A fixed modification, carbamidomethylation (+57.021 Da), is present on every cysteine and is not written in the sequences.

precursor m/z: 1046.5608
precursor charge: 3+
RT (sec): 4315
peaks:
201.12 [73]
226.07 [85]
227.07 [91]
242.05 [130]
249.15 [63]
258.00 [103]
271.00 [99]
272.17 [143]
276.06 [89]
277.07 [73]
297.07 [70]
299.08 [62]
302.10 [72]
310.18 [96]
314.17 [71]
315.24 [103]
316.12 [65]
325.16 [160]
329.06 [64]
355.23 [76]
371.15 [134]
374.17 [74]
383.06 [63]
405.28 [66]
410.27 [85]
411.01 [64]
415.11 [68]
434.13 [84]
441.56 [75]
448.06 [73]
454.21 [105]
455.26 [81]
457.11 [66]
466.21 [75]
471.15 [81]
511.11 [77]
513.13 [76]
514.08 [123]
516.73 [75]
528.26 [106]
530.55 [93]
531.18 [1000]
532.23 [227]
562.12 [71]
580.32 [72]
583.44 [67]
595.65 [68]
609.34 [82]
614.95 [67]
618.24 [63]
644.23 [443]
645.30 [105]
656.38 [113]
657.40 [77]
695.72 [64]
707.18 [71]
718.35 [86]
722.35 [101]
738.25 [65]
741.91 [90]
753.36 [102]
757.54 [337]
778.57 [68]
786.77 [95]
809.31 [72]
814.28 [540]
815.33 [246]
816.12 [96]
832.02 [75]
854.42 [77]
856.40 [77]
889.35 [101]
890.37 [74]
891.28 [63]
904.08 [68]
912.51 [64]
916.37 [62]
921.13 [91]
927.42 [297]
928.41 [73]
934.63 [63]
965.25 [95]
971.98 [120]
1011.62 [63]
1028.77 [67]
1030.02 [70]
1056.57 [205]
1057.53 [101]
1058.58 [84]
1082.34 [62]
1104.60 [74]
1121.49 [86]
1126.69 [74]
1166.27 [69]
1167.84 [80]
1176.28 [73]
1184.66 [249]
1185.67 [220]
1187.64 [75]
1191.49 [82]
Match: QAAAEGKPVLGVCNGFQILQELGLLPGAMR (almost certain, 99%)
PTMs: only the fixed ones | Error: +2.6 ppm | Share of listed intensity explained: 47% | From protein: Phosphoribosylformylglycinamidine synthase subunit PurQ (purQ, P12041) | Position in protein: 74-103 | Protein's organism: Bacillus subtilis | Precursor neutral mass: 3136.661 Da | Residues whose order the peaks leave open: Q1-A3, A4-E5, V9-V12, C13-I18, G27-R30
Peaks accounted for:
- 271.00: b3
- 325.16: b4-NH3
- 434.13: y4
- 454.21: b5-NH3
- 471.15: b5
- 528.26: b6
- 531.18: y5
- 532.23: y5 iso1
- 644.23: y6
- 645.30: y6 iso1
- 656.38: b7
- 753.36: b8
- 757.54: y7
- 814.28: y8
- 815.33: y8 iso1
- 921.13: b18++
- 927.42: y9
- 928.41: y9 iso1
- 1056.57: y10
- 1057.53: y10 iso1
- 1104.60: b12-NH3
- 1121.49: b12
- 1184.66: y11
- 1185.67: y11 iso1
- 1191.49: b23++

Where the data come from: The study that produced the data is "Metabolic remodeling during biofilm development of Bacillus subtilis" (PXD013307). Taxon: Bacillus subtilis subsp. subtilis NCIB 3610 = ATCC 6051 = DSM 10. The protease used was trypsin. Fragmentation mode: HCD. The fragment scans are low resolution (about ±0.5 m/z).